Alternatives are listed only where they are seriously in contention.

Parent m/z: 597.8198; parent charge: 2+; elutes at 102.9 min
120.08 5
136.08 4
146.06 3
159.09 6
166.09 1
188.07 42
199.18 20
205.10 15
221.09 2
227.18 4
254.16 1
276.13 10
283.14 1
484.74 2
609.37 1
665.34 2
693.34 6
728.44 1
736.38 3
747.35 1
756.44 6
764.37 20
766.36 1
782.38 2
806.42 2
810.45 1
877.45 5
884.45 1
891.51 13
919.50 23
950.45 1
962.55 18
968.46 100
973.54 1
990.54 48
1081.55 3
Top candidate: ILPREFYAW
Match probability: 99%
Not ruled out: none found
Mods: none; Molecular formula: C60H83N13O13; Theoretical neutral mass: 1193.6233 Da; Error: +1.4 ppm; Organism: Homo sapiens; Stretches of unproven order: P3-E5
Fragment annotation:
imm. F	120.08
imm. Y	136.08
imm. W	159.09
a2	199.18
y1	205.10
b2	227.18
internal PR	254.16
y2	276.13
y7^2	484.74
b5	609.37
internal PREFY	693.34
a6	728.44
b6	756.44
internal PREFYA	764.37
a7	891.51
b7	919.50
y7-H2O	950.45
a8	962.55
y7	968.46
b8	990.54
y8	1081.55

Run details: Organism(s): Homo sapiens. Sample details: material: primary tumor tissue (large intestine); clinical group: colorectal adenocarcinoma; extract: HLA class I peptides (W6/32 immunoprecipitation). There was no protease digestion in this experiment. Source instrument: Orbitrap Ascend.